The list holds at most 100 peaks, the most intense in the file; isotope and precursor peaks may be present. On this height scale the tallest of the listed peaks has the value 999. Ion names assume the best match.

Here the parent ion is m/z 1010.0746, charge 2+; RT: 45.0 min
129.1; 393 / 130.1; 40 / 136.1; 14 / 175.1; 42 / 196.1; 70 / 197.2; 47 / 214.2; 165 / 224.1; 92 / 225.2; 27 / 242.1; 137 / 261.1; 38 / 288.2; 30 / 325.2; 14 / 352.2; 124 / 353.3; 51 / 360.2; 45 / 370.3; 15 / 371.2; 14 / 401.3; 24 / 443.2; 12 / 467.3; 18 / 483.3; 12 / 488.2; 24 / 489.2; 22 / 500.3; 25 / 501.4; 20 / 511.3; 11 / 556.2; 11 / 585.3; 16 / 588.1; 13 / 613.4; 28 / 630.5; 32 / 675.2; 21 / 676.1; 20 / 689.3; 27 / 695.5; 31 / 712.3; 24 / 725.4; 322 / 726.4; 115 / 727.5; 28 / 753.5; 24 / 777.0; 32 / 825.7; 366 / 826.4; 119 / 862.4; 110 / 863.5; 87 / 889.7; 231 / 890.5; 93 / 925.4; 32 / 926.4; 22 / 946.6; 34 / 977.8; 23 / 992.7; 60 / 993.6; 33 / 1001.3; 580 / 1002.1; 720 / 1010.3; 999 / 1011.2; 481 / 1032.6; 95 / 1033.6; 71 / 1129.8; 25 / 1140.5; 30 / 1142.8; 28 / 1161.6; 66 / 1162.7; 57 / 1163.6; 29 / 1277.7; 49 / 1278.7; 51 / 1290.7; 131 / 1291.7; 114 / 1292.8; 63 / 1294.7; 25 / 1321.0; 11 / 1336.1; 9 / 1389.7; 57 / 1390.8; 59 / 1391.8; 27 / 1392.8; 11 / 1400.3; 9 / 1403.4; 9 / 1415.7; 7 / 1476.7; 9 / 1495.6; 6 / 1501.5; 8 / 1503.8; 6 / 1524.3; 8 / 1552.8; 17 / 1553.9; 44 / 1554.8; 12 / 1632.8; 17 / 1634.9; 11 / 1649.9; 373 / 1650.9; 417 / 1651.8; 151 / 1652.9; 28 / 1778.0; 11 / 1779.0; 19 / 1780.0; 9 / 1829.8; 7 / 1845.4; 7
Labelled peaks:
175.1  y1
214.2  a2
224.1  b2-H2O
242.1  b2
288.2  y2
352.2  b3-H2O
370.3  b3
401.3  y3
467.3  b4
488.2  y8(2+)
500.3  y4
613.4  b5-NH3
695.5  y12(2+)
712.3  b6-NH3
725.4  y6
726.4  y6 isotope
777.0  y13(2+)
825.7  y14(2+)
862.4  y7
889.7  y15(2+)
1001.3  prec-H2O(2+)
1032.6  y9
1033.6  y9 isotope
1140.5  b10-NH3
1161.6  y10
1162.7  y10 isotope
1277.7  b11-NH3
1290.7  y11
1291.7  y11 isotope
1294.7  b11
1389.7  y12
1390.8  y12 isotope
1552.8  y13
1632.8  y14-NH3
1649.9  y14
1650.9  y14 isotope
Interpretation: QLKPYVEEGLHPQVIIR, almost certain
Elemental formula: C93H151N25O25
Precursor error: +1.7 ppm
Intensity explained: 49%
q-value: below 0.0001

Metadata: Biological source: Xenopus laevis. Streptavidin beads carrying biotinylated H3.3 tail peptides incubated with interphase or mitotic egg extracts, washed, on-bead trypsin/LysC digestion, C18 StageTip desalting; RSLCnano nanoLC coupled to an Orbitrap Fusion Tribrid; Sequest HF search (Proteome Discoverer). Conditions of this sample: material: egg extract; extract: biotinylated H3.3 N-terminal tail peptide pull-down, streptavidin beads. The proteins were cleaved with trypsin. Dissociation method: HCD. Fragment tolerance: 0.5 m/z.